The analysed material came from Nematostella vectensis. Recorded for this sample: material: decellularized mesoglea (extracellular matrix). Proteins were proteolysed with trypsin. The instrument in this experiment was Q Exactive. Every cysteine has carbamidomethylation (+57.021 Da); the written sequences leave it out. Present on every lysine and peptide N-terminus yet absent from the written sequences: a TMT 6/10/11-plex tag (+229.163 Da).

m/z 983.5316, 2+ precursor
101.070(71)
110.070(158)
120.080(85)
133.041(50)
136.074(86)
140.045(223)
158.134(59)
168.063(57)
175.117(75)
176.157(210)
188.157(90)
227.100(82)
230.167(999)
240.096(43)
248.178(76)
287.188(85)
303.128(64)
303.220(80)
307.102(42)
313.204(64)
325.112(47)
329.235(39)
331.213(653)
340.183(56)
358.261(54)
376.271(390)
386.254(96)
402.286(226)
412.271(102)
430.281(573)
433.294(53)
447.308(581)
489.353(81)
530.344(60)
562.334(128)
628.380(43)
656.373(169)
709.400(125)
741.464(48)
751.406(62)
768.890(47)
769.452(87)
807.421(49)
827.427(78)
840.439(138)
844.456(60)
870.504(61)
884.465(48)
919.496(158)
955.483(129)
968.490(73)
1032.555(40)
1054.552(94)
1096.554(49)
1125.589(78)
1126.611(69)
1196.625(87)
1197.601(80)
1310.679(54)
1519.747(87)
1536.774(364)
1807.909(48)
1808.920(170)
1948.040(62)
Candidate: TVPELTQQMFDAK, almost certain
PTMs: only the fixed ones
Formula: C82[13C]8H146N18[15N]2O26S
Monoisotopic mass: 1965.0647 Da
Precursor mass error: -8.2 ppm
Bond coverage: 11 of 12
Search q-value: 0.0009
Precursor neutral mass: 1965.049 Da
Order not fixed by the main ion series: P3-E4
Marked peaks: y(1) (376.271), y(2) (447.308), y(3) (562.334), y(4) (709.400), y(5) (840.439), y(6) (968.490), y(7) (1096.554), y(8) (1197.601), y(9) (1310.679), y(11) (1536.774), y(11)^2+ (768.890), b(1) (331.213), b(2) (430.281), b(4) (656.373), b(5) (769.452), b(6) (870.504), b(8) (1126.611), b(11) (1519.747), y(1)-18 (358.261), b(2)-18 (412.271), a(1) (303.220), a(2) (402.286), a(4) (628.380), a(5) (741.464), PE internal (227.100), PEL internal (340.183), Q immonium (101.070), F immonium (120.080), cleaved tag (230.167)